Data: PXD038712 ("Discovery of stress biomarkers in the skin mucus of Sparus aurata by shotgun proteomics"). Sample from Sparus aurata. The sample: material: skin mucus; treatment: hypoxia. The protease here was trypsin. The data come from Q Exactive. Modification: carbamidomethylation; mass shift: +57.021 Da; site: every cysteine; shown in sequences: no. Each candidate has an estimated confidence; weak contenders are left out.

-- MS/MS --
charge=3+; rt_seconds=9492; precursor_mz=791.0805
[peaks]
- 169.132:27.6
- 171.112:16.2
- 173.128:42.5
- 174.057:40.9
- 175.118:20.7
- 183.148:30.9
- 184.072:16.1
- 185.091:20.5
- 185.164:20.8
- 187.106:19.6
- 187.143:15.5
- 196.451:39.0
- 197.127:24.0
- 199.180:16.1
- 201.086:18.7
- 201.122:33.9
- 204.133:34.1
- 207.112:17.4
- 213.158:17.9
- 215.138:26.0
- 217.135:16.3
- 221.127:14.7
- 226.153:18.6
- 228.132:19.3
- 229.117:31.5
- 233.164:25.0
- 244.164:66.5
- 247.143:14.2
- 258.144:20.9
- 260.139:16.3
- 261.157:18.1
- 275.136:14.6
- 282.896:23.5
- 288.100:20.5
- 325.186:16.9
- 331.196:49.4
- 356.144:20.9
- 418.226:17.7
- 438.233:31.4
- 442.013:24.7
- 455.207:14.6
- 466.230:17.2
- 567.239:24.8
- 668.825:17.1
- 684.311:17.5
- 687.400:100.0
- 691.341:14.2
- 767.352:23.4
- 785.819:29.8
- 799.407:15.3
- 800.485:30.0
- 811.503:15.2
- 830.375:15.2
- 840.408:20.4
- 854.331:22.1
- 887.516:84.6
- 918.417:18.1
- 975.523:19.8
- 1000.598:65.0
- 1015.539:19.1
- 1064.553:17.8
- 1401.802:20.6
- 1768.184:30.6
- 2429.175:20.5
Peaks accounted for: 174.057 [b1]; 226.153 [y2-H2O]; 244.164 [y2]; 258.144 [int. SLG]; 288.100 [b2]; 331.196 [y3]; 356.144 [int. PEE]; 418.226 [y4]; 687.400 [y7]; 800.485 [y8]; 854.331 [b7-H2O]; 887.516 [y9]; 1000.598 [y10]
Proposed peptide: (ac)-MNPEEQTVTWLISLGVLSSPK, strong
PTMs: acetylation on the N-terminus; Elemental formula: C106H171N25O34S; Monoisotopic mass: 2370.2141 Da; Error: +2.3 ppm; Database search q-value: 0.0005; Order not shown by the fragments: P3-L11, G15-L17, P20-K21